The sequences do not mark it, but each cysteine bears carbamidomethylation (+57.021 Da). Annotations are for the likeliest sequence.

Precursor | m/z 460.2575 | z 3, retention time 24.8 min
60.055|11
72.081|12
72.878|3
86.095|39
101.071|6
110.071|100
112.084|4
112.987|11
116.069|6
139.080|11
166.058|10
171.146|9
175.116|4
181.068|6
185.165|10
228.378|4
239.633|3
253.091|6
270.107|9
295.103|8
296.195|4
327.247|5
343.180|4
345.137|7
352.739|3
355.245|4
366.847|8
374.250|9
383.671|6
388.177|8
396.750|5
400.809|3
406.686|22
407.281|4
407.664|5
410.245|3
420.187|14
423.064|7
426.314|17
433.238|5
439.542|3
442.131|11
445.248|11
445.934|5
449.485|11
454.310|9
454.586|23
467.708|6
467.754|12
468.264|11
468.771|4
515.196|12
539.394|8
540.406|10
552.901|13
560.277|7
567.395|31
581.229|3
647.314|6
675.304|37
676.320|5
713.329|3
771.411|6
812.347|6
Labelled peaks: 72.081: immonium V | 86.095: immonium L/I | 110.071: immonium H | 175.116: y1 | 253.091: int HD | 327.247: a3 | 352.739: b6²⁺ | 355.245: b3 | 406.686: y7²⁺ | 410.245: b7²⁺ | 426.314: a4 | 445.248: y4 | 454.310: b4 | 454.586: precursor-NH3³⁺ | 467.754: b8²⁺ | 560.277: y5 | 567.395: b5 | 675.304: y6
Proposed peptide: RVVVIHDDVNGR 99%
Elemental formula: C58H99N21O18
Calculated mass: 1377.7477 Da
Mass error: +2.2 ppm
Backbone bonds with an ion: 7 of 11
From protein: Lipoprotein (HFX_0491, I3R1W2)
Protein positions: 143-154
Observed mass: 1377.751 Da
Peptide ends: one end was not made by the enzyme

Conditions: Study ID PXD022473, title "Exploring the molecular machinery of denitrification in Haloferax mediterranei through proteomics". The sample is from Haloferax mediterranei ATCC 33500. Sample conditions: strain: R-4 (ATCC 33500); material: membrane fraction (detergent micelles); genotype: wild type; treatment: anaerobic with 50 mM nitrate (denitrifying); time: 6 days anaerobic incubation; medium: 20% salt water with 0.5% yeast extract; extract: Triton X-100 solubilised membrane proteins; method: reversed-phase peptide LC, positive ESI QTOF, Auto MS/MS. Digestion protease: trypsin. Fragmented using CID.